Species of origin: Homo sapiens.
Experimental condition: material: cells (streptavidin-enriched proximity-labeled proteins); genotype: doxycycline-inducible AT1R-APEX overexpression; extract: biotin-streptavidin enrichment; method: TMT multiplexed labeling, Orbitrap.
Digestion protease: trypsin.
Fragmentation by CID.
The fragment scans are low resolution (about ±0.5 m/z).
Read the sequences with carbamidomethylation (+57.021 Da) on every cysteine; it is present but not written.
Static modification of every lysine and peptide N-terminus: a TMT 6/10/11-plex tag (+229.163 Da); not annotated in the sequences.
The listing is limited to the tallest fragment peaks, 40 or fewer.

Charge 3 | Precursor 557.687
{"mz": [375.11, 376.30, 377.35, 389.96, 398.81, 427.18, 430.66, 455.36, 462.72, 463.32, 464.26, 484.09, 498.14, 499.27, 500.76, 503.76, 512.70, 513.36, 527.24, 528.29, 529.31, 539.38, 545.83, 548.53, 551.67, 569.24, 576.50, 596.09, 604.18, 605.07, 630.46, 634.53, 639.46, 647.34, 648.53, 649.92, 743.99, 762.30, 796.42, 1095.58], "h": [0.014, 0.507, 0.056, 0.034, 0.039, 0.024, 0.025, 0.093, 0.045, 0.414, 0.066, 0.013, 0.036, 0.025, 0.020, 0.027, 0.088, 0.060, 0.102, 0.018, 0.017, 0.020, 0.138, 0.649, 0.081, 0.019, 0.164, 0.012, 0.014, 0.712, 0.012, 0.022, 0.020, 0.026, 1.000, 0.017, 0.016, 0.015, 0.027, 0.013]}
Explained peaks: 376.30 (y1), 377.35 (y1 iso1), 389.96 (b6-18^2), 398.81 (b6^2), 455.36 (b7^2), 463.32 (y2), 464.26 (y2 iso1), 503.76 (b8-18^2), 512.70 (b8^2), 527.24 (b3), 528.29 (b3 iso1), 539.38 (b9-18^2), 548.53 (b9^2), 551.67 (precursor-18^3), 576.50 (y3), 605.07 (b10^2), 639.46 (b11-18^2), 647.34 (y4), 648.53 (b11^2), 796.42 (b6), 1095.58 (b9)
Sequence: ALIPTALDALSK, likely, 70% / ALLPTALDALSK, long shot, 30%
Precursor neutral mass: 1670.039 Da